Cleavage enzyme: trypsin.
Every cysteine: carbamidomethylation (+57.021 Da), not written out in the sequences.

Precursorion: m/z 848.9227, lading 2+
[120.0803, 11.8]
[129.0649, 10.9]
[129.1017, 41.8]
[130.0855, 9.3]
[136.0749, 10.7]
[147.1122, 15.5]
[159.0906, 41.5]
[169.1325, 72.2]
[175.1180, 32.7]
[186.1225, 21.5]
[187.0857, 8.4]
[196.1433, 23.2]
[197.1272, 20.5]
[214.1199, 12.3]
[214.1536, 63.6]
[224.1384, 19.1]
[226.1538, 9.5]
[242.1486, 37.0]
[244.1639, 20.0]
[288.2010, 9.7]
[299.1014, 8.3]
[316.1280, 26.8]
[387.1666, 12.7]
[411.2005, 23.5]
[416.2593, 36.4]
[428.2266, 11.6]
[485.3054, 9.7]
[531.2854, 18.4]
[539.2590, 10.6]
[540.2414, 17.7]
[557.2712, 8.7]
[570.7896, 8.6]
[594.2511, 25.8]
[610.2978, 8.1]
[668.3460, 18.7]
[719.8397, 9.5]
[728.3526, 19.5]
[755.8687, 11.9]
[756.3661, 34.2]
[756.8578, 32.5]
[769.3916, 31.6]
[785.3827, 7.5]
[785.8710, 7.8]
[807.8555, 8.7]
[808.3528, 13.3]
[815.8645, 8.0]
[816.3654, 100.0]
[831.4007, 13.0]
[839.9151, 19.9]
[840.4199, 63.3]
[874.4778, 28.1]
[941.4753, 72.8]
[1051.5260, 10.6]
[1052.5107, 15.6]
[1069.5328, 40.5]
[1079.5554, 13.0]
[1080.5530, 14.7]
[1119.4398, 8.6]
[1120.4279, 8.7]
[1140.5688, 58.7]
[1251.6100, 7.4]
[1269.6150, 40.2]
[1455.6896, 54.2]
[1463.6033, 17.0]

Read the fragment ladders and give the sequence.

Taking the precursor at m/z 848.9227 with its charge of 2+, we get a neutral mass of 1695.831 Da.

Start at 19.018 (water plus a proton) and follow the y series from the C-terminus:
y1 175.1180: +156.1002 = R
y2 288.2010: +113.0830 = L/I
y3 416.2593: +128.0583 = Q
y4 531.2854: +115.0261 = D
y5 668.3460: +137.0606 = H
y6 769.3916: +101.0456 = T
y7 840.4199: +71.0283 = A
y8 941.4753: +101.0554 = T
y9 1069.5328: +128.0575 = Q
y10 1140.5688: +71.0360 = A
y11 1269.6150: +129.0462 = E
y12 1455.6896: +186.0746 = W
Delta (MH+ - last y): 241.15 = a gap that fits L/I + Q (order open)

The b ladder begins at 1.007 (a proton) and is read from the N-terminus:
b2 242.1486: +241.1413 = a gap that fits L/I + Q (order open)
b3 428.2266: +186.0780 = W
b4 557.2712: +129.0446 = E
b6 756.3661: +199.0949 = a gap that fits A + Q (order open)

What the steps support is [241.1413]WEAQTATHDQLR; they leave the rest open. Read L as L or I.

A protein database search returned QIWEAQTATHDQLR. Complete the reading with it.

Gap 241.1413 -> QI (241.143)
The whole peptide comes to 1695.833 Da, against 1695.831 measured.

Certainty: 99%
Fragment assignments:
159.0906	W immonium
175.1180	y1
214.1536	a2
224.1384	b2-H2O
242.1486	b2
288.2010	y2
316.1280	internal-WE
387.1666	internal-WEA
411.2005	b3-NH3
416.2593	y3
428.2266	b3
531.2854	y4
539.2590	b4-H2O
540.2414	b4-NH3
557.2712	b4
570.7896	y10(2+)
610.2978	b5-H2O
668.3460	y5
719.8397	y12-NH3(2+)
728.3526	y12(2+)
756.3661	b6
769.3916	y6
839.9151	precursor-H2O(2+)
840.4199	y7
941.4753	y8
1051.5260	y9-H2O
1052.5107	y9-NH3
1069.5328	y9
1140.5688	y10
1251.6100	y11-H2O
1269.6150	y11
1455.6896	y12